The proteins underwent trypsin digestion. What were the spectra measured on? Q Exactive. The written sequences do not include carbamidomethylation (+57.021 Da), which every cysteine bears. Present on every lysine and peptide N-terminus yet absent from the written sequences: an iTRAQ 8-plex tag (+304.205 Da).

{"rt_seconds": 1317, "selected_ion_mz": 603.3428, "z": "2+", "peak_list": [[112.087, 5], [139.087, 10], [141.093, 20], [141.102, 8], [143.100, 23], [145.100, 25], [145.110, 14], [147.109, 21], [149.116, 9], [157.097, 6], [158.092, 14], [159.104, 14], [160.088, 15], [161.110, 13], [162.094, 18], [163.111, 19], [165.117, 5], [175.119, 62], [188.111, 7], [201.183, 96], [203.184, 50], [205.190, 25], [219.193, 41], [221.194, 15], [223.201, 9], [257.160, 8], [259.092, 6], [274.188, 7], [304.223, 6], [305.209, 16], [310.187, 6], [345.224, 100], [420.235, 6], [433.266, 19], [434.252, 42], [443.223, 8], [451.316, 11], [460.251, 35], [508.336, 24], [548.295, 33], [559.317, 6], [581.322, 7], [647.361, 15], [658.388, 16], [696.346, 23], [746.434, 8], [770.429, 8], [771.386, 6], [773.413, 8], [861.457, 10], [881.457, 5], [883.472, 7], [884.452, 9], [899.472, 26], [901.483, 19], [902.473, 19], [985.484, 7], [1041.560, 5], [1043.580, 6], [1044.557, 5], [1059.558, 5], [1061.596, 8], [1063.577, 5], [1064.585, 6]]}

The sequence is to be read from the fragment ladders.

Charge 2+ and m/z 603.3428 put the neutral mass of the precursor at 1204.671 Da.

Starting from water plus a proton (19.018), the y series reads from the C-terminus:
y1 175.119: +156.101 = R
y2 274.188: +99.069 = V
y3 345.224: +71.036 = A
y4 460.251: +115.027 = a mass that would fit D
y5 559.317: +99.066 = V
y6 658.388: +99.071 = V
y7 773.413: +115.025 = D
Final y -> MH+: 432.27 = Q with the terminal +304.21

We read the b series from the N-terminus, starting from a proton (1.007):
b1 433.266: +432.259 = Q with the terminal +304.21
b2 548.295: +115.029 = D
b3 647.361: +99.066 = V
b4 746.434: +99.073 = V
b5 861.457: +115.023 = a mass that would fit D
Subtracting water and the last b ion from MH+: 326.21 = a gap (residues unknown)

What the steps support is QDVV<gap 115.023>AVR; they leave the rest open.

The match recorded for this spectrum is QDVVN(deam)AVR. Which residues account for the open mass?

115.023: N(deam), 115.027 by calculation
The whole peptide comes to 1204.672 Da, against 1204.671 measured.

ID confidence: 99%
Assigned peaks: 112.087 (imm(R-NH3)), 158.092 (y1-NH3), 175.119 (y1), 257.160 (y2-NH3), 274.188 (y2), 345.224 (y3), 433.266 (b1), 443.223 (y4-NH3), 460.251 (y4), 548.295 (b2), 559.317 (y5), 647.361 (b3), 658.388 (y6), 746.434 (b4), 773.413 (y7), 861.457 (b5)